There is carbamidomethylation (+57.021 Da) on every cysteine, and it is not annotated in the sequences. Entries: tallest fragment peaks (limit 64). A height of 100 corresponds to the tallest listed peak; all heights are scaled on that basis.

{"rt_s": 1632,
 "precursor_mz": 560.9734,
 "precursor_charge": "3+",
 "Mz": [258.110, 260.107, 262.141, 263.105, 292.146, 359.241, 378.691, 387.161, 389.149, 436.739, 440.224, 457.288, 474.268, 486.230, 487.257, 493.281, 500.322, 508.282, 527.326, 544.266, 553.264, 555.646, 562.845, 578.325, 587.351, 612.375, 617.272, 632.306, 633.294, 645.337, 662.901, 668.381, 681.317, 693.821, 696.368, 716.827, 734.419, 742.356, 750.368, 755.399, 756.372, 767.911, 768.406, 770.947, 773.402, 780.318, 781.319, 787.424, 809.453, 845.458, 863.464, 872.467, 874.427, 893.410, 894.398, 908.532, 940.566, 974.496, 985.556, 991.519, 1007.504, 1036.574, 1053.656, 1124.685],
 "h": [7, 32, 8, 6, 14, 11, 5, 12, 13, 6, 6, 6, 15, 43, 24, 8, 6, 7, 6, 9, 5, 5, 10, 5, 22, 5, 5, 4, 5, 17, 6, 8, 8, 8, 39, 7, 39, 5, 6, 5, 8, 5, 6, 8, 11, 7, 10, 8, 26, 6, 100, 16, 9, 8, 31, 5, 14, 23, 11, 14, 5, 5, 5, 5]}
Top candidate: RDDVPILVQHFVDK (confidence 99%)
Modified residues: none
Formula: C76H121N21O22
Mass error: -0.7 ppm
Explained intensity: 32%
Protein match: Sigma-54 dependent DNA-binding reponse regulator Nla6 (nla6, Q1D552)
Neutral mass: 1679.898 Da
Order not fixed by the main ion series: R1-D3, F11-V12
Marked peaks: {"262.141": "y2", "292.146": "b5 2+", "378.691": "y6-NH3 2+", "387.161": "b3", "436.739": "y7 2+", "486.230": "b4", "493.281": "y8 2+", "508.282": "y4", "578.325": "b10-H2O 2+", "645.337": "y5", "696.368": "b6", "756.372": "y6-NH3", "767.911": "b13 2+", "768.406": "b13 2+ 13C", "773.402": "y6", "809.453": "b7", "872.467": "y7", "908.532": "b8", "985.556": "y8", "1036.574": "b9"}
Looks chimeric with: MQEFIDALR, 2+, precursor 561.78. Ions: b2 260.107, y3 359.241, b3 389.149, y4 474.268, y5 587.351, y6 734.419, y7 863.464, y8 991.519

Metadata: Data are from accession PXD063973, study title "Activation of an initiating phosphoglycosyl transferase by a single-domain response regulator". Source species: Myxococcus xanthus DK 1622. Conditions of this sample: strain: DK1622 background; material: cells. The protease here was trypsin. Instrument: Orbitrap Exploris 480, HCD.